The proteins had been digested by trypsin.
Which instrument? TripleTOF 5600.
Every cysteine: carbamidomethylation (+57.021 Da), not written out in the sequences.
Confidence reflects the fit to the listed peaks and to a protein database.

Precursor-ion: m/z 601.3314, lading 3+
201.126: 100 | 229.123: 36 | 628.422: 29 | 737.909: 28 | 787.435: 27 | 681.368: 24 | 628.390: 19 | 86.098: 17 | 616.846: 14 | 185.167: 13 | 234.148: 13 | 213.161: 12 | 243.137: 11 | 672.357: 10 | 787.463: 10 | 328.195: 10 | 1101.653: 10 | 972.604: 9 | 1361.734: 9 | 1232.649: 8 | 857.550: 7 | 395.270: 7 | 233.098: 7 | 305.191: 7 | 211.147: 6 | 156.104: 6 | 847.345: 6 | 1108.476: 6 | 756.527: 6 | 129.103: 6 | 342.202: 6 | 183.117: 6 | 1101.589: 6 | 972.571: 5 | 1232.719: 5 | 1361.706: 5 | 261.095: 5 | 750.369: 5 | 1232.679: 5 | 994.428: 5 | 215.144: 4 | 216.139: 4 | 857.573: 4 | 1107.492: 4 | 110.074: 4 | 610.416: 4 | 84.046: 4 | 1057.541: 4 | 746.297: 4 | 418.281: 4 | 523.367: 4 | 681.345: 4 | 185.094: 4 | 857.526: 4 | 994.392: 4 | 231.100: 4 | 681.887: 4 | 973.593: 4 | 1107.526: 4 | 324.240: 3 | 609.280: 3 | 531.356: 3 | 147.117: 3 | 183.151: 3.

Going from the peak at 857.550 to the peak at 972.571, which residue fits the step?
The peaks are 115.021 apart, matching aspartate (D) with residue mass 115.027.

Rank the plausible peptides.
DIVIEMEDTKPLLASK (firm, 99%)

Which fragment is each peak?
201.126 a2+; 229.123 b2+; 737.909 y13++; 787.435 y14++; 86.098 imm L/I; 616.846 y11++; 185.167 int. IV-CO; 234.148 y2+; 213.161 int. IV; 243.137 int. IE; 672.357 y12-H2O++; 328.195 b3+; 1232.649 y11+; 857.550 y8+; 395.270 int. PLLA; 211.147 int. PL; 129.103 y1-H2O+; 342.202 int. VIE; 972.571 y9+; 1361.706 y12+; 216.139 y2-H2O+; 84.046 imm E-H2O; 681.345 y12++; 531.356 y5+; 147.117 y1+; 183.151 int. PL-CO

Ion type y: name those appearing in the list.
y1, y2, y5, y8, y9, y11, y12, y13 and y14.

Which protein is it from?
Myoferlin (MYOF, Q9NZM1), residues 1427 to 1442.

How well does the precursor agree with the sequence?
With a calculated m/z of 601.3254, the error comes to +10.0 ppm.

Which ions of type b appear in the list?
b2 and b3.